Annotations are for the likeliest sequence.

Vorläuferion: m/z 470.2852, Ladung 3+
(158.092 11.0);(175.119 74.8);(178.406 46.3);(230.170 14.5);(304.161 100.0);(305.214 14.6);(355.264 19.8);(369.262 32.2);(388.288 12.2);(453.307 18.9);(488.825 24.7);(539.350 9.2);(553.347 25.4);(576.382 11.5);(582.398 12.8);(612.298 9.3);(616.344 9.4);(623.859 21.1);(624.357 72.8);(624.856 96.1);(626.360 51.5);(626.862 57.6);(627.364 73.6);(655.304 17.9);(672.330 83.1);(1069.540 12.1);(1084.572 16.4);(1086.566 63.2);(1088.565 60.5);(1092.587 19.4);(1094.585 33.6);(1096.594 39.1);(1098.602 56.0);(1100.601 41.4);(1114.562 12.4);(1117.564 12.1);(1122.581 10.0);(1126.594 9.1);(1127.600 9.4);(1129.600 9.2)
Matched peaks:
y2	304.16
y6	672.33
y1	175.12
b1^2+	369.26
b5^2+	553.35
b4^2+	488.83
b3^2+	453.31
y6-NH3	655.30
whole tag	305.21
y1-NH3	158.09
Peptide: (tmtpro)-K(tmtpro)PAAEER (fairly high, 85%); alternatively (tmtpro)-K(tmtpro)PAEAER (very low, 10%)
PTMs: a TMTpro tag on the N-terminus and a TMTpro tag on K1
Precursor mass error: +0.5 ppm
Cleavages seen: 5 of 6
Protein match: MOB kinase activator 2 (MOB2, Q70IA6)
Neutral mass: 1407.834 Da

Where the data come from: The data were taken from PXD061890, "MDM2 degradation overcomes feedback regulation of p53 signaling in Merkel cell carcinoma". The sample was obtained from Homo sapiens. Enzyme used for proteolysis: trypsin. The peptide ions were fragmented by HCD; the mass spectrometer was Orbitrap Fusion Lumos.